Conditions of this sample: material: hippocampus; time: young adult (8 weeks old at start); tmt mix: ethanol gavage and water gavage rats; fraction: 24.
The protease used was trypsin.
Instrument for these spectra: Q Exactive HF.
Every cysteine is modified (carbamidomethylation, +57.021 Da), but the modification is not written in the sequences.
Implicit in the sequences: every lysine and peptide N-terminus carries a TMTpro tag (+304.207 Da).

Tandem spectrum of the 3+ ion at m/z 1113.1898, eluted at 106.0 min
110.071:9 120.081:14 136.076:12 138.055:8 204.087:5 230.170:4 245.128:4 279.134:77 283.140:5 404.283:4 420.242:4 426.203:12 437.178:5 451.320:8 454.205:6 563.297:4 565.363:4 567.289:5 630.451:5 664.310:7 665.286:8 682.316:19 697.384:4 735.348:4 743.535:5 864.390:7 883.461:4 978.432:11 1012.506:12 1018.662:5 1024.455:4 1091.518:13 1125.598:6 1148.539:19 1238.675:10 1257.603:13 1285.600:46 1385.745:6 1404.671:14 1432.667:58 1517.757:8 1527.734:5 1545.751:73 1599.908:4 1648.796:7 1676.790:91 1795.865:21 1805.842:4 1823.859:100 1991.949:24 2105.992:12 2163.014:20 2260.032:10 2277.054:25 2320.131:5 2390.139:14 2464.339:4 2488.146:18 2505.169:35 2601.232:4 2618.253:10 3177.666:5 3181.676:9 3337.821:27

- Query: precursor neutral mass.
  From (m/z − 1.00728) × 3 we get 3336.548 Da.

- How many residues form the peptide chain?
  The peptide is 26 residues long.

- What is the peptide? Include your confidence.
  DEDAENLGHFIMFPANGNIDLMYFPY (99%)

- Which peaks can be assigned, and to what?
    1823.859 b13
  1676.790 b12
  279.134 y2
  1545.751 b11
  1432.667 b10
  1285.600 b9
  2505.169 b20
  2277.054 b18
  1991.949 b15
  1795.865 a13
  2163.014 b17
  1148.539 b8
  2488.146 b20-NH3
  120.081 F immonium
  2390.139 b19
  1404.671 a10
  1091.518 b7
  1257.603 a9
  2105.992 b16
  136.076 Y immonium
  426.203 y3
  978.432 b6
  2260.032 b18-NH3
  2618.253 b21
  110.071 H immonium
  1517.757 a11
  864.390 b5
  664.310 b3
  1648.796 a12
  454.205 int. PANGN
  283.140 int. PAN
  1527.734 b11-H2O
  567.289 int. PANGNI
  420.242 b1
  2601.232 b21-NH3
  245.128 int. FP
  1805.842 b13-H2O
  735.348 b4